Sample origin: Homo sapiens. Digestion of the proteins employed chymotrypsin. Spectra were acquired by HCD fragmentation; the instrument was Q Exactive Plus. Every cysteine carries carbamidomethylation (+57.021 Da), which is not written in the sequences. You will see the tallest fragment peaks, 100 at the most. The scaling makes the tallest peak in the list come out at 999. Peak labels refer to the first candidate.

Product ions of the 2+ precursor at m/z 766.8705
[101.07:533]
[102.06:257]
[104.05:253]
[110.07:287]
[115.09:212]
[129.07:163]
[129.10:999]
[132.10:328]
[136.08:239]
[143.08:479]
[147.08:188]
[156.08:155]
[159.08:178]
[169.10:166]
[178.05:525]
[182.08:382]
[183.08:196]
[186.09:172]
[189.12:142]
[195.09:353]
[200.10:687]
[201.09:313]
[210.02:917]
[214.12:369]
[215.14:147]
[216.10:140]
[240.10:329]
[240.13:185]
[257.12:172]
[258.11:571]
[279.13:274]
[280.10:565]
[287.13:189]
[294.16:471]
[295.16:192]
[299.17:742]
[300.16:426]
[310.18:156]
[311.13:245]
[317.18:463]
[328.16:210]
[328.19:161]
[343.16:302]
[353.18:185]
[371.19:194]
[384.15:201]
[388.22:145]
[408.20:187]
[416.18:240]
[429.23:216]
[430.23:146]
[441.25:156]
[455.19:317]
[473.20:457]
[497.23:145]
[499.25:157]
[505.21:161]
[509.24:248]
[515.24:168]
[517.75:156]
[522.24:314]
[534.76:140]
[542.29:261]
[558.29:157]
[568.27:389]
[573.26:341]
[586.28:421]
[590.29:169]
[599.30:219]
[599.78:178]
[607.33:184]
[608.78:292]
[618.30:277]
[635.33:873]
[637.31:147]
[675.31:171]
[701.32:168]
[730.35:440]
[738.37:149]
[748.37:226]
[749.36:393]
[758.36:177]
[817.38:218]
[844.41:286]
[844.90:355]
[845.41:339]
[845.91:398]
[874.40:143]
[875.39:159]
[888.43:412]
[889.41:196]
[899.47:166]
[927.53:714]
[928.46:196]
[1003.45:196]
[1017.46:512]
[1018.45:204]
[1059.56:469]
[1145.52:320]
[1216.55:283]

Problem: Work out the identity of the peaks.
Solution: [(132.10, "y1 +L"), (189.12, "y2 +G"), (317.18, "y3 +Q"), (388.22, "y4 +A"), (143.08, "b2 +AA"), (214.12, "b3 +A"), (343.16, "b4 +E"), (542.29, "b6 +KA"), (730.35, "b8 +GM"), (817.38, "b9 +S"), (888.43, "b10 +A"), (1017.46, "b11 +E"), (509.24, "b11++"), (1145.52, "b12 +Q"), (573.26, "b12++"), (1216.55, "b13 +A"), (608.78, "b13++"), (701.32, "b15++ +QG"), (299.17, "y3-H2O"), (300.16, "y3-NH3"), (371.19, "y4-NH3"), (499.25, "y5-NH3"), (599.78, "b13-H2O++"), (115.09, "a2"), (758.36, "prec-NH3++"), (257.12, "int(AQG)"), (328.16, "int(QAQ)"), (416.18, "int(SAEQ)"), (101.07, "imm. Q"), (102.06, "imm. E"), (104.05, "imm. M")]

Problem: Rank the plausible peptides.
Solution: AAAEKAGMSAEQAQGL (99%)

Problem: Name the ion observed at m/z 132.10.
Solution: m/z 132.10 = y1; the last residue (L), charge 1+.

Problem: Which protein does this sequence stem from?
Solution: Glutathione S-transferase kappa 1 (GSTK1, Q9Y2Q3), residues 140 to 155.